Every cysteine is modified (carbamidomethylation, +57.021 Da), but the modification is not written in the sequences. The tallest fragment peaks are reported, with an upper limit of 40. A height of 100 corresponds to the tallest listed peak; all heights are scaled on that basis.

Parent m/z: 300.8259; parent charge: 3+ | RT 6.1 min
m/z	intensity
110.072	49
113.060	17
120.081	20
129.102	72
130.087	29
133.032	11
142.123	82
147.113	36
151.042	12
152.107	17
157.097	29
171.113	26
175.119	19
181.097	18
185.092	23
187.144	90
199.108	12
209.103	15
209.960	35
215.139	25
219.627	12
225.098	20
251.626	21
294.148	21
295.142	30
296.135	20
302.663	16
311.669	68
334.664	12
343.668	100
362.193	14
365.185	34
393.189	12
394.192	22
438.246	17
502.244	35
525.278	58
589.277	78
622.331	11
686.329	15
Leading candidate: ITPSHAM(ox)K [99%]
Chemical formula: C38H65N11O12S
Monoisotopic mass: 899.4535 Da
Backbone bonds with an ion: 7 of 7
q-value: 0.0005
Protein: U2 small nuclear ribonucleoprotein B'' (Snrpb2, Q9CQI7)
Location: 212-219
Precursor neutral mass: 899.456 Da
Order taken from the database: none
Peak identities: 147.11 [y1], 294.15 [y2], 365.19 [y3], 502.24 [y4], 251.63 [y4^2], 589.28 [y5], 295.14 [y5^2], 686.33 [y6], 343.67 [y6^2], 394.19 [y7^2], 215.14 [b2], 129.10 [y1-H2O], 130.09 [y1-NH3], 438.25 [y4-CH4SO], 219.63 [y4-CH4SO^2], 525.28 [y5-CH4SO], 622.33 [y6-CH4SO], 311.67 [y6-CH4SO^2], 334.66 [y6-H2O^2], 362.19 [y7-CH4SO^2], 187.14 [a2], 157.10 [PS-CO internal], 171.11 [TP-CO internal], 181.10 [TP-H2O internal], 185.09 [PS internal], 199.11 [TP internal], 209.10 [HA internal], 225.10 [SH internal], 296.14 [SHA internal], 393.19 [PSHA internal], 110.07 [immonium H]

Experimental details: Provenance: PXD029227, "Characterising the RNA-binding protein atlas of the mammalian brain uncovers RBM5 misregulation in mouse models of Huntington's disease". The biological source of the sample is Mus musculus. The proteins were cleaved with trypsin. Fragmentation technique: HCD.